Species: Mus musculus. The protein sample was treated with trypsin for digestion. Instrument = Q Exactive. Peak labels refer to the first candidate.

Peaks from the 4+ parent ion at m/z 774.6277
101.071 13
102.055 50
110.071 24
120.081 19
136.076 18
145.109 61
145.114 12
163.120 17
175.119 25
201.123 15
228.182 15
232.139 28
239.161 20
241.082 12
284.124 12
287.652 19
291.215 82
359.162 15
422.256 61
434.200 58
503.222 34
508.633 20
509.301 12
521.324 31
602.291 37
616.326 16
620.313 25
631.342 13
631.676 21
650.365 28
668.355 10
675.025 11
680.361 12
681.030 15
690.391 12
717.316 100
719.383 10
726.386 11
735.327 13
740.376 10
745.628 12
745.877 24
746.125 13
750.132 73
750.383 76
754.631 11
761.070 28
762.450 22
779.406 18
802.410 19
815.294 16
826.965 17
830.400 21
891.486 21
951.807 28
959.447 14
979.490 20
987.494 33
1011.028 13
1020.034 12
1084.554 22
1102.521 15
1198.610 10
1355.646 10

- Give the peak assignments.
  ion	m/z
y1	291.22
y2	422.26
y3	521.32
y4	650.37
y5	779.41
y7	979.49
y9²⁺	762.45
y9³⁺	508.63
y10²⁺	826.97
y11²⁺	891.49
y13²⁺	1020.03
y13³⁺	680.36
y14²⁺	1084.55
y15³⁺	761.07
y16²⁺	1198.61
b1	232.14
b3	434.20
b6	815.29
y13-H2O²⁺	1011.03
b4-H3PO4	503.22
b5-H3PO4	602.29
b6-H3PO4	717.32
b7-H3PO4	830.40
b8-H3PO4	959.45
p-H3PO4⁴⁺	750.13
imm. Q	101.07
imm. E	102.06
whole tag	145.11
p-H3PO4⁴⁺ isotope	750.38

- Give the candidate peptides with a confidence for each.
  [iTRAQ4plex]-SSDS[Phospho]VDIEEQEEK[iTRAQ4plex]K[iTRAQ4plex]AEEEVMK[iTRAQ4plex]
Confidence in the match: near certain, 98%